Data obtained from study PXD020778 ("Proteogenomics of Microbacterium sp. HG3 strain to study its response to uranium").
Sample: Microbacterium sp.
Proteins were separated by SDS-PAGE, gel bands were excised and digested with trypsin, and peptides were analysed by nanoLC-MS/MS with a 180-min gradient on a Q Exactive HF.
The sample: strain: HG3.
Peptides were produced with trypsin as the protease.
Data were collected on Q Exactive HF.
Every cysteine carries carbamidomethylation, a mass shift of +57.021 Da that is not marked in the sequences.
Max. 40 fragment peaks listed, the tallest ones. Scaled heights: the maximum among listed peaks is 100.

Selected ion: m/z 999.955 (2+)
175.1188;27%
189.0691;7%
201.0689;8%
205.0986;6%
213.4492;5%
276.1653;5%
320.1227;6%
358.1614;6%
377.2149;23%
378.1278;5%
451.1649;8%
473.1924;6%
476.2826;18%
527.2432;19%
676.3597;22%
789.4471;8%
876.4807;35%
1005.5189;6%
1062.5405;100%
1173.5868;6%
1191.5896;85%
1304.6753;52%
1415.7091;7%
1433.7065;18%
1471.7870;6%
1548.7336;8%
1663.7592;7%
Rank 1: MGFDDELEGESLAEVTTR - 99%
Matched intensity: 91%; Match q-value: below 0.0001
Interpreted peaks:
175.1188: y1
189.0691: b2
205.0986: int. GF
276.1653: y2
320.1227: int. GFD
358.1614: int. DEL
377.2149: y3
378.1278: int. FDD
451.1649: b4
476.2826: y4
676.3597: y6
789.4471: y7
876.4807: y8
1005.5189: y9
1062.5405: y10
1173.5868: y11-18
1191.5896: y11
1304.6753: y12
1415.7091: y13-18
1433.7065: y13
1548.7336: y14
1663.7592: y15